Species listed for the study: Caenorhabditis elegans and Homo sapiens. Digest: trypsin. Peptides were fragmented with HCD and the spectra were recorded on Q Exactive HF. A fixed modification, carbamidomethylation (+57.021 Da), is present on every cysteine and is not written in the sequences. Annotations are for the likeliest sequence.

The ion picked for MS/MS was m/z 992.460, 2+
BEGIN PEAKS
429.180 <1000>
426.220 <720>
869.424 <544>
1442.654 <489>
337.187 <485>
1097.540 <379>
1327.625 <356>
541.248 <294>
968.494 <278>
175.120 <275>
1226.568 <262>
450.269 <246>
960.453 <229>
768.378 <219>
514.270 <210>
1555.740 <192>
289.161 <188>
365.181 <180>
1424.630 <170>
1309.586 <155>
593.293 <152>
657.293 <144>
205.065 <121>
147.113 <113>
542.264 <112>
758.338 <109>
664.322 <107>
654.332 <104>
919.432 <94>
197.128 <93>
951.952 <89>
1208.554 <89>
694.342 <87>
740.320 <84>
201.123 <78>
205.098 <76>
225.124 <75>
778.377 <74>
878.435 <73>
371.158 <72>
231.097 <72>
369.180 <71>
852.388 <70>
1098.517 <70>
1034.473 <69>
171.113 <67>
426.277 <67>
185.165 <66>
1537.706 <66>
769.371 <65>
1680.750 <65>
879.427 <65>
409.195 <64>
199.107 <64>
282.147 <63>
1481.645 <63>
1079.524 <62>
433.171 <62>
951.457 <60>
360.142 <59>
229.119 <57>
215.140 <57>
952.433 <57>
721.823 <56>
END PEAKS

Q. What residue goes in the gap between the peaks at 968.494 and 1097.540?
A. The observed gap, 129.046, agrees with the residue mass of glutamate (E), 129.043.

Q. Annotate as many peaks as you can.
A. [(175.120, "y1"), (289.161, "y2"), (426.220, "y3"), (541.248, "y4"), (654.332, "y5"), (768.378, "y6"), (869.424, "y7"), (968.494, "y8"), (1097.540, "y9"), (1226.568, "y10"), (1327.625, "y11"), (664.322, "y11^2"), (1442.654, "y12"), (721.823, "y12^2"), (1555.740, "y13"), (778.377, "y13^2"), (225.124, "b2"), (282.147, "b3"), (429.180, "b4"), (542.264, "b5"), (657.293, "b6"), (758.338, "b7"), (409.195, "y3-NH3"), (852.388, "y7-NH3"), (951.457, "y8-NH3"), (1079.524, "y9-H2O"), (1208.554, "y10-H2O"), (1424.630, "y12-H2O"), (1537.706, "y13-H2O"), (769.371, "y13-H2O^2"), (365.181, "b4-CH4SO"), (593.293, "b6-CH4SO"), (694.342, "b7-CH4SO"), (740.320, "b7-H2O"), (952.433, "b9-CH4SO"), (197.128, "a2"), (514.270, "a5"), (171.113, "IG internal"), (201.123, "VT internal"), (205.065, "GM(+15.99) internal"), (229.119, "ID internal"), (231.097, "TE internal"), (360.142, "TEE internal")]

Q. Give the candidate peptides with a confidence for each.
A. (-17.03)-QIGM(+15.99)IDTEEVTNLDHNR
Posterior probability: 99%
Also possible: none found

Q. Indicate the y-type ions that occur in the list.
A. y1, y2, y3, y4, y5, y6, y7, y8, y9, y10, y11, y12 and y13.

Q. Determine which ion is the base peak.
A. Peak m/z 429.180 -> b4: the first 4 residues (QIGM), charge 1+.

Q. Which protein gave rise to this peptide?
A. Cation-transporting P-type ATPase N-terminal domain-containing protein (catp-3, O16331, Caenorhabditis elegans), residues 668 to 684.